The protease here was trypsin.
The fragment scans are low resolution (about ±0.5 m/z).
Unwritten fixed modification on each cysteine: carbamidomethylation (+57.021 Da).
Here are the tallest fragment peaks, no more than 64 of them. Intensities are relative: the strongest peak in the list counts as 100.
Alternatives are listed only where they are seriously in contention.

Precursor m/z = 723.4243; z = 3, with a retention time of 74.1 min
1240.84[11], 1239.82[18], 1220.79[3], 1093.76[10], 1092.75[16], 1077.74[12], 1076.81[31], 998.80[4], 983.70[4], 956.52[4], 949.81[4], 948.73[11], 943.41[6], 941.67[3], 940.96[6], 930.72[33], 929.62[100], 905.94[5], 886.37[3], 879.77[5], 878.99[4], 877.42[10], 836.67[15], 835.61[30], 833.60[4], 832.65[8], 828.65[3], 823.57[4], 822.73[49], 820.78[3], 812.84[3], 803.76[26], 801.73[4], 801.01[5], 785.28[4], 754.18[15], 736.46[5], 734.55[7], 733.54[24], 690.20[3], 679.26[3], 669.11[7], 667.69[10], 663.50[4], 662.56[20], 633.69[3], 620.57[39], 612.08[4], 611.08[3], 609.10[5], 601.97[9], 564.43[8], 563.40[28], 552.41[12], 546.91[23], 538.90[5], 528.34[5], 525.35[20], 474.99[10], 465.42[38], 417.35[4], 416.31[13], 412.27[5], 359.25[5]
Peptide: IAVQLPNVLQYPVAVFGAIR (high, 99%)
Theoretical neutral mass: 2167.2517 Da
Precursor error: -0.3 ppm
Intensity explained: 85%
Neutral mass: 2167.251 Da
Residues whose order the peaks leave open: I1-Q4, P6-N7, A18-R20
Fragment annotation:
929.62 y9
822.73 y15++
620.57 b11++
465.42 y9++
930.72 y9 M+1
1076.81 b10
835.61 b8
563.40 y5
803.76 b15++
733.54 y7
546.91 y10++
525.35 b5
662.56 y6
1239.82 b11
1092.75 y10
836.67 b8 M+1
754.18 b14++
416.31 y4
1077.74 b10 M+1
1240.84 b11 M+1
948.73 b9
1093.76 y10 M+1
877.42 b16++
667.69 y12++
474.99 b9++
564.43 y5 M+1
832.65 y8
734.55 y7 M+1
669.11 b12++
412.27 b4
359.25 y3
736.46 b7
949.81 b9 M+1
663.50 y6 M+1
833.60 y8 M+1
417.35 y4 M+1
1220.79 y11
611.08 y11++